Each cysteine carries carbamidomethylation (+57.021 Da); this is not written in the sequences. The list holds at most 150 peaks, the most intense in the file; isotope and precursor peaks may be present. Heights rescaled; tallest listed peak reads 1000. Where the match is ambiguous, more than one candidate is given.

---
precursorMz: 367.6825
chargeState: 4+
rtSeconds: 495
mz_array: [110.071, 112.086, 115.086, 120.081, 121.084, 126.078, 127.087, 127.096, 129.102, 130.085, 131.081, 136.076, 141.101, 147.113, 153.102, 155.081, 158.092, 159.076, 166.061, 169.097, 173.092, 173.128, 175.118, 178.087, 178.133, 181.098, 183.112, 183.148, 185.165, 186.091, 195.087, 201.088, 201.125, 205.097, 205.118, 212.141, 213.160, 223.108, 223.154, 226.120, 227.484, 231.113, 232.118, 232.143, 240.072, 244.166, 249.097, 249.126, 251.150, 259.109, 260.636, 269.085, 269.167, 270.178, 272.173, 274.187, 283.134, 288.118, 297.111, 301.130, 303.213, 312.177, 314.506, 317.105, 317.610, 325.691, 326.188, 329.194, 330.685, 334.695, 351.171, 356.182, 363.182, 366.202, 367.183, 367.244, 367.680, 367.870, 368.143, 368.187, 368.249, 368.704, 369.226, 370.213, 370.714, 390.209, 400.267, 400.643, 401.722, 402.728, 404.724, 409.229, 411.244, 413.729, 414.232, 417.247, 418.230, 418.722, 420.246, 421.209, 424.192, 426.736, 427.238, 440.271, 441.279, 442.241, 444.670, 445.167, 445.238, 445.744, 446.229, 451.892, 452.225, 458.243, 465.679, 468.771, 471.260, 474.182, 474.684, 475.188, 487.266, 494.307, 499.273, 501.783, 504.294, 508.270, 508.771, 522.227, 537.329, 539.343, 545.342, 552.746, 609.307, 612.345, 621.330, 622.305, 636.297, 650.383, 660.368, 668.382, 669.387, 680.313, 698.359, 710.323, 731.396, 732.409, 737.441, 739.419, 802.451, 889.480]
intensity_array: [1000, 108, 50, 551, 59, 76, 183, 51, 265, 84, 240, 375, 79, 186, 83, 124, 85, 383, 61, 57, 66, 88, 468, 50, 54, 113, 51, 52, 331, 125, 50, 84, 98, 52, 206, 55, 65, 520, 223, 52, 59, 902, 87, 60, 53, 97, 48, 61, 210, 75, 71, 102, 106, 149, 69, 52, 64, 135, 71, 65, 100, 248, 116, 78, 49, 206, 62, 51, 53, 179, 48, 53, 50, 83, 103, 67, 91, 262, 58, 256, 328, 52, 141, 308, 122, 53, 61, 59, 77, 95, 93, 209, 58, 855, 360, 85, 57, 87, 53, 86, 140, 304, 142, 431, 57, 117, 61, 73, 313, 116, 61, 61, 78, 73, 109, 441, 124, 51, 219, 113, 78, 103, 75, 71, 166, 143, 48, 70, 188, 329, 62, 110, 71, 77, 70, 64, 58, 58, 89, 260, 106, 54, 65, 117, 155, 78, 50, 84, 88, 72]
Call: HLLGAEHGDEPHR
ID confidence: 99%
Molecular formula: C62H94N22O20
Theoretical neutral mass: 1466.7015 Da
Backbone bonds with an ion: 7 of 12
From protein: WD repeat-containing protein 18 (WDR18, Q3SZD4)
Protein positions: 342-354
Order not shown by the fragments: H1-L2, G4-E6, G8-E10
Identified fragments:
immonium H: 110.07
y1: 175.12
y2: 312.18
a2: 223.15
b2: 251.15
y3: 409.23
y3++: 205.12
y7++: 424.19
y6: 710.32
y10++: 552.75
immonium R-NH3: 112.09
precursor++++: 367.68
y1-NH3: 158.09
b2++: 126.08
y4-H2O++: 260.64
b6: 621.33
y7+++: 283.13
precursor-H2O++++: 363.18

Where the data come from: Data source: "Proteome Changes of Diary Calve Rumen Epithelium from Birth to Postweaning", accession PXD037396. The sample comes from Bos taurus. Conditions of this sample: strain: Holstein; material: rumen epithelium. The digesting enzyme was trypsin. MS instrument: Q Exactive HF | fragmentation: HCD.